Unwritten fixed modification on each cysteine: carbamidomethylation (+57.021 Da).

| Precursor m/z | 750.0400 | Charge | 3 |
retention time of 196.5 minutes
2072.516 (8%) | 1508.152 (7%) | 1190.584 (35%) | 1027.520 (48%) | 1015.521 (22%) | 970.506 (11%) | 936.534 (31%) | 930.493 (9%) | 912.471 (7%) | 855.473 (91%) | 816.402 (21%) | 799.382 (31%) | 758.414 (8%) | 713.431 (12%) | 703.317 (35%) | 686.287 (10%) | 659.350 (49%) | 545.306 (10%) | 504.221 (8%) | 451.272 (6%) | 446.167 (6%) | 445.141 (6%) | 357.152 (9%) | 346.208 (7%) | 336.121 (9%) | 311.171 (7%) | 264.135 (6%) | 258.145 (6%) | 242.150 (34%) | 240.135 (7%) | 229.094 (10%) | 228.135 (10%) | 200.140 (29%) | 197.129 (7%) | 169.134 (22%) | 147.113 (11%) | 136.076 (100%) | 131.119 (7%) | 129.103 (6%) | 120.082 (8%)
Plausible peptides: {"NNQFQALLQ(deam)YGDPVNAQQAK": 0.95}
Elemental formula: C98H150N28O33
Share of listed intensity explained: 76%
Taxon: Homo sapiens
Order not fixed by the main ion series: Q5-A6, L8-Q9, A16-Q17, Q18-A19
Fragment ions:
2072.516 (8%) [n/a] | 1508.152 (7%) [n/a] | 1190.584 (35%) [y11] | 1027.520 (48%) [y10] | 1015.521 (22%) [n/a] | 970.506 (11%) [y9] | 936.534 (31%) [n/a] | 930.493 (9%) [n/a] | 912.471 (7%) [n/a] | 855.473 (91%) [y8] | 816.402 (21%) [b7] | 799.382 (31%) [b7-NH3] | 758.414 (8%) [y7] | 713.431 (12%) [n/a] | 703.317 (35%) [b6] | 686.287 (10%) [b6-NH3] | 659.350 (49%) [y6] | 545.306 (10%) [y5] | 504.221 (8%) [b4] | 451.272 (6%) [n/a] | 446.167 (6%) [n/a] | 445.141 (6%) [n/a] | 357.152 (9%) [b3] | 346.208 (7%) [y3] | 336.121 (9%) [int. YGD] | 311.171 (7%) [int. PVN] | 264.135 (6%) [n/a] | 258.145 (6%) [n/a] | 242.150 (34%) [n/a] | 240.135 (7%) [n/a] | 229.094 (10%) [b2] | 228.135 (10%) [n/a] | 200.140 (29%) [y2-H2O] | 197.129 (7%) [int. PV] | 169.134 (22%) [int. PV-CO] | 147.113 (11%) [y1] | 136.076 (100%) [immonium Y] | 131.119 (7%) [n/a] | 129.103 (6%) [y1-H2O] | 120.082 (8%) [immonium F]

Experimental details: Sample origin: Homo sapiens. Experimental condition: strain: HEK293T; material: cells; method: Q Exactive, data-dependent MS/MS. The protease used was trypsin. Ion dissociation was performed by HCD.